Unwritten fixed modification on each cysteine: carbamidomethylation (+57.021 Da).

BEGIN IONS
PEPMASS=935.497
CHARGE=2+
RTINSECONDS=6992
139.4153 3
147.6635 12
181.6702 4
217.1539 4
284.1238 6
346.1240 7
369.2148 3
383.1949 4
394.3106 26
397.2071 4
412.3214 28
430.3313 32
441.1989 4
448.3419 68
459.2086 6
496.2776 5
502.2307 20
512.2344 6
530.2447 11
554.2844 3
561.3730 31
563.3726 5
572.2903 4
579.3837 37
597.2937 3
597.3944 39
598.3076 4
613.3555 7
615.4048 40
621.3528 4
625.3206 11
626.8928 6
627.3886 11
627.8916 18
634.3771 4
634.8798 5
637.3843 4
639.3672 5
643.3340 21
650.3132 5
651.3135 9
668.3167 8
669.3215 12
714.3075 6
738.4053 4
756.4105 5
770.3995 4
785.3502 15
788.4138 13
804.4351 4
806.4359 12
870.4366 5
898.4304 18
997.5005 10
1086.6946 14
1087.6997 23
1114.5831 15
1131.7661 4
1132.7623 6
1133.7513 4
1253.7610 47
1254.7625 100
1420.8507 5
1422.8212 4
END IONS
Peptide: ALSEELIPGFAEPDAIVV
Est. probability: 90%
Formula: C86H136N18O28
Calculated monoisotopic mass: 1868.9771 Da
Backbone bonds with an ion: 5 of 17
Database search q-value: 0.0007
Species: Mycobacterium tuberculosis
Measured neutral mass: 1868.979 Da
Stretches of unproven order: A1-E5, P8-E12, P13-I16
What each peak is:
217.1539: y2 +VV
613.3555: y6
1114.5831: y11
530.2447: b5
643.3340: b6 +L
756.4105: b7 +I
383.1949: b4-H2O
512.2344: b5-H2O
625.3206: b6-H2O
738.4053: b7-H2O

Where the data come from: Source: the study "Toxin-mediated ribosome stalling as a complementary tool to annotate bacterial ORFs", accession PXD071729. Origin (species): Mycobacterium tuberculosis H37Rv. The digest was prepared with trypsin. These spectra were measured on Orbitrap Eclipse.